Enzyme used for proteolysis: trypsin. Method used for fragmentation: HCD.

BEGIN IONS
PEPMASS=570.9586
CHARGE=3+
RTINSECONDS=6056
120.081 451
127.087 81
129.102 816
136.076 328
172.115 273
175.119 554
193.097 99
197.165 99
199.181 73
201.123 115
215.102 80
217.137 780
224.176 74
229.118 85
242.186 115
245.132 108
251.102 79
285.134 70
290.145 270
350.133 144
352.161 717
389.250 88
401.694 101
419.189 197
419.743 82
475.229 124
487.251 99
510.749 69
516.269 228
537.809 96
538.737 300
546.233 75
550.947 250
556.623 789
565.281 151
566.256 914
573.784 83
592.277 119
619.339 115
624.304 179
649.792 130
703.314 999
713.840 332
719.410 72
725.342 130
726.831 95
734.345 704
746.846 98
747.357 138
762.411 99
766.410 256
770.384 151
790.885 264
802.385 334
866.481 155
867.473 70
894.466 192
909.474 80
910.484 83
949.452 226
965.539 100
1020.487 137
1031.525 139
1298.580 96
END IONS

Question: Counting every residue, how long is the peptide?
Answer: Residue count: 13.

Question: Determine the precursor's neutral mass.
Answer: Mass (neutral) 1709.854 Da, computed as (m/z − 1.00728) × 3.

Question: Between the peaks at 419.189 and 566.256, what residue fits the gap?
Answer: Gap 147.067: phenylalanine (F), residue mass 147.068.

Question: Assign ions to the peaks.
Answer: 175.119 [y_1]; 290.145 [y_2]; 419.189 [y_3]; 566.256 [y_4]; 703.314 [y_5]; 352.161 [y_5++]; 802.385 [y_6]; 401.694 [y_6++]; 949.452 [y_7]; 475.229 [y_7++]; 1020.487 [y_8]; 510.749 [y_8++]; 592.277 [y_9++]; 1298.580 [y_10]; 649.792 [y_10++]; 713.840 [y_11++]; 770.384 [y_12++]; 762.411 [b_6]; 909.474 [b_7]; 565.281 [p-NH3+++]; 242.186 [LK internal]; 285.134 [HF internal]; 350.133 [DYA internal]; 120.081 [Imm-F]; 136.076 [Imm-Y]; 910.484 [b_7 M+1]

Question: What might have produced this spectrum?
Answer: {"[+43.0058]-KLKDYAFVHFEDR": 0.99}

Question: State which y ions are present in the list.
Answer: y1, y2, y3, y4, y5, y6, y7, y8, y9, y10, y11 and y12.

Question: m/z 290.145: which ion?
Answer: The annotation at m/z 290.145 is y_2, which stands for the last 2 residues (DR), charge 1+.

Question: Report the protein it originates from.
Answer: Heterogeneous nuclear ribonucleoprotein R (HNRNPR, O43390), residues 372 to 384.